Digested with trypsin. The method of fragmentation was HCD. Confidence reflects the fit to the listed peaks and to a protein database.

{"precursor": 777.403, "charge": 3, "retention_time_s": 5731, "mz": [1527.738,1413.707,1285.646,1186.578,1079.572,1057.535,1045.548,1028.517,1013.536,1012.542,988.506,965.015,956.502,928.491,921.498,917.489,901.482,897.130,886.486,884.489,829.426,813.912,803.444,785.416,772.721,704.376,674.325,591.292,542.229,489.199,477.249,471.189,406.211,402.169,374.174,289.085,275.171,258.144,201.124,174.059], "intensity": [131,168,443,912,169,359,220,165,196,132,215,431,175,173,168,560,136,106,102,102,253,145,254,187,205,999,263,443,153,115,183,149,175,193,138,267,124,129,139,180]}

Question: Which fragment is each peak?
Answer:
b1+ 174.06
internal LS 201.12
y2-NH3+ 258.14
y2+ 275.17
b2+ 289.09
a3+ 374.17
b3+ 402.17
y3+ 406.21
b4-H2O+ 471.19
y4+ 477.25
b4+ 489.20
b5-H2O+ 542.23
y5+ 591.29
y6+ 704.38
y7+ 803.44
b14++ 813.91
b7+ 829.43
y8+ 917.49
y16++ 921.50
b8+ 928.49
y17-NH3++ 956.50
y17++ 965.02
y18-H2O++ 1012.54
b18++ 1028.52
y9+ 1045.55
b9+ 1057.54
b10+ 1186.58
b11+ 1285.65
b12+ 1413.71
b13+ 1527.74

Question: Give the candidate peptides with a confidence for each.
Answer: (ac)-MDLSALRVEEVQNVINAMQK
Confidence: firm

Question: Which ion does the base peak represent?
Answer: The m/z 704.376 peak is y6+, meaning the last 6 residues (INAMQK), charge 1+.

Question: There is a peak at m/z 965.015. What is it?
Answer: m/z 965.015 is identified as y17++, representing the last 17 residues (SALRVEEVQNVINAMQK), charge 2+.

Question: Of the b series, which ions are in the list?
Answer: b1, b2, b3, b4, b7, b8, b9, b10, b11, b12, b13, b14 and b18.